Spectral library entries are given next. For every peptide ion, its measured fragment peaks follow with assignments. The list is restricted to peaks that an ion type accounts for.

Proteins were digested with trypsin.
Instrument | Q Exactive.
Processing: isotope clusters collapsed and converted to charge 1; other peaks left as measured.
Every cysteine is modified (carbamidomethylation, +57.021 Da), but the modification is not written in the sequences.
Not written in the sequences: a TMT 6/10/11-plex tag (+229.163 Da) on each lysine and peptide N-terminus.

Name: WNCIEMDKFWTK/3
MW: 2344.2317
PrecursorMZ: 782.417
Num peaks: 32
159.092 4 W immonium
230.170 100 cleaved tag
275.081 5 internal NC
376.276 21 y1
388.255 11 a1
416.250 16 b1
477.323 20 y2
502.298 3 a2
530.293 10 b2
662.329 11 a3
663.403 19 y3
690.324 15 b3
775.412 4 a4
803.407 8 b4
810.471 13 y4
904.455 3 a5
932.450 14 b5
1063.488 3 b6
1167.730 34 y5
1178.517 21 b7
1282.755 3 y6
1413.796 7 y7
1535.776 8 b8
1542.839 6 y8
1654.849 8 a9
1655.926 2 y9
1682.845 5 b9
1815.956 4 y10
1840.927 4 a10
1868.923 2 b10
1929.996 6 y11
2345.239 26 precursor
Confidence in the match: 99%

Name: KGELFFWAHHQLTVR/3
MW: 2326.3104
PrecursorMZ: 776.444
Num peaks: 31
120.081 31 F immonium
158.093 8 y1-NH3
159.092 29 W immonium
175.119 41 y1
230.170 100 cleaved tag
266.125 15 internal HQ
275.125 11 internal HH
375.235 8 y3
488.319 15 y4
587.429 9 b1
616.378 37 y5
644.450 6 b2
745.498 32 a3
753.437 64 y6
773.492 95 b3
858.582 37 a4
886.576 59 b4
890.495 43 y7
961.533 32 y8
1005.651 59 a5
1033.646 91 b5
1147.611 20 y9
1152.718 41 a6
1180.714 73 b6
1294.681 11 y10
1338.798 22 a7
1366.793 29 b7
1437.830 36 b8
1546.892 7 a9
1574.889 9 b9
2327.325 10 precursor
Confidence in the match: 99%

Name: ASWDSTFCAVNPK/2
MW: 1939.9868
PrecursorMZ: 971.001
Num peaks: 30
120.081 6 F immonium
133.043 2 C(cam) immonium
159.092 3 W immonium
212.103 2 internal NP
230.170 86 cleaved tag
273.212 14 a1
301.207 22 b1
360.244 5 a2
370.229 2 b2-H2O
376.276 32 y1
388.239 23 b2
473.329 100 y2
546.324 7 a3
569.360 4 y3-H2O
570.344 5 y3-NH3
574.318 6 b3
587.372 17 y3
686.439 3 y4
689.346 45 b4
757.476 2 y5
776.378 10 b5
849.430 5 a6
859.413 6 b6-H2O
877.426 14 b6
917.505 4 y6
1006.481 3 b7-H2O
1024.493 5 b7
1156.529 5 a8
1184.526 16 b8
1255.560 13 b9
Confidence in the match: 99%